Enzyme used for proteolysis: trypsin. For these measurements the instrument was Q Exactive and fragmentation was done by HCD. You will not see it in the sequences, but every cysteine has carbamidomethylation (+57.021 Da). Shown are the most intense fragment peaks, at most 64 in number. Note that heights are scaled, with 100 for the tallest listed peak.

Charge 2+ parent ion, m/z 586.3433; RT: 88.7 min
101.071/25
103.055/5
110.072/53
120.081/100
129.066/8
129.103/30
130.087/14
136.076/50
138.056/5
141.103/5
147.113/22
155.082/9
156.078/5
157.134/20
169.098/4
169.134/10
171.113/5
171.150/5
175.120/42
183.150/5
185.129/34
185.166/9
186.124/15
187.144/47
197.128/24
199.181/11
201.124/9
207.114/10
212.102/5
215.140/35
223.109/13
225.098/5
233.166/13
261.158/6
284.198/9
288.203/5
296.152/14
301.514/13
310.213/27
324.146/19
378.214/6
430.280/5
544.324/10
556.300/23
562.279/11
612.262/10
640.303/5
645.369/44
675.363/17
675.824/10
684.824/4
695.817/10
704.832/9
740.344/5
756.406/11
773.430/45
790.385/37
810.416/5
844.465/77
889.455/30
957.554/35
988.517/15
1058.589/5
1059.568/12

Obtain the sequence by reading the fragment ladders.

The 2+ precursor at m/z 586.3433 corresponds to a neutral mass of 1170.672 Da.

Start at 19.018 (water plus a proton) and follow the y series from the C-terminus:
y1 175.120: +156.102 = R
y2 288.203: +113.083 = L/I
y4 430.280: +142.077 = maybe A + A
y5 544.324: +114.044 = N
y6 645.369: +101.045 = T
y7 773.430: +128.061 = Q
y8 844.465: +71.035 = A
y9 957.554: +113.089 = L/I
y10 1058.589: +101.035 = T
Final y -> MH+: 113.09 = L/I

From these steps alone: LTLAQTN<142.077>LR. I and L are not distinguished.

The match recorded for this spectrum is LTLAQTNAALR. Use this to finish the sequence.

142.077 Da is AA, whose residues add up to 142.074.
The peptide's calculated mass is 1170.672 Da.

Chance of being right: 99%
Explained peaks: y8+ (844.465), a2+ (187.144), y7+ (773.430), y6+ (645.369), y1+ (175.120), b2+ (215.140), y9+ (957.554), b3-H2O+ (310.213), imm Q (101.071), b2-H2O+ (197.128), y7-NH3+ (756.406), y5+ (544.324), y7-H2O++ (378.214), y10+ (1058.589), y4+ (430.280), y2+ (288.203)
Apparently also in the isolation window: IAVVDIYHSR (2+), giving b2+ (185.129), b3+ (284.198), y4+ (562.279), y5+ (675.363), y6+ (790.385), y7+ (889.455), y9+ (1059.568)